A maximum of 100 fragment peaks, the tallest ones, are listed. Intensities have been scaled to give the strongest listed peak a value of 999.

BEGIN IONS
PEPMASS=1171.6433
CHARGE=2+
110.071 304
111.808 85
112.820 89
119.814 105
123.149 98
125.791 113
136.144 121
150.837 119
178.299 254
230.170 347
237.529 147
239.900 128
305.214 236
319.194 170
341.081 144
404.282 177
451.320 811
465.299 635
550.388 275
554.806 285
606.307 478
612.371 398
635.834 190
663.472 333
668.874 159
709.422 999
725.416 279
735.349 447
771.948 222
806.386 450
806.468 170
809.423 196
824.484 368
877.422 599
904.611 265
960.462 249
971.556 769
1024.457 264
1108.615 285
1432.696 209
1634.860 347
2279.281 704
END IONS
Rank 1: [TMTpro]-GEDEAAM[Oxidation]VESVGLALVK[TMTpro] (prob. 99%)
Modified residues: a TMTpro tag on the N-terminus, oxidation on M7 and a TMTpro tag on K17
Chemical formula: C89[13C]14H174N20[15N]4O34S
Monoisotopic mass: 2341.2696 Da
Protein: Bifunctional UDP-N-acetylglucosamine 2-epimerase/N-acetylmannosamine kinase (Gne, Q91WG8)
Species: Mus musculus
Residues whose order the peaks leave open: G1-D3, V8-V11, G12-A14
Peaks accounted for: 305.214 (cleaved tag), 451.320 (y1), 550.388 (y2), 606.307 (b3), 663.472 (y3), 735.349 (b4), 806.386 (b5), 877.422 (b6), 904.611 (y6), 960.462 (b7-64), 1024.457 (b7)

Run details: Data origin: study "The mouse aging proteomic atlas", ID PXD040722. Sample species: Mus musculus. Recorded for this sample: strain: C57BL/6J; genotype: wild type; mixed in run: ages 6, 15, 24 and 30 months. enzyme=trypsin. The experiment used Orbitrap Fusion Lumos as its mass spectrometer.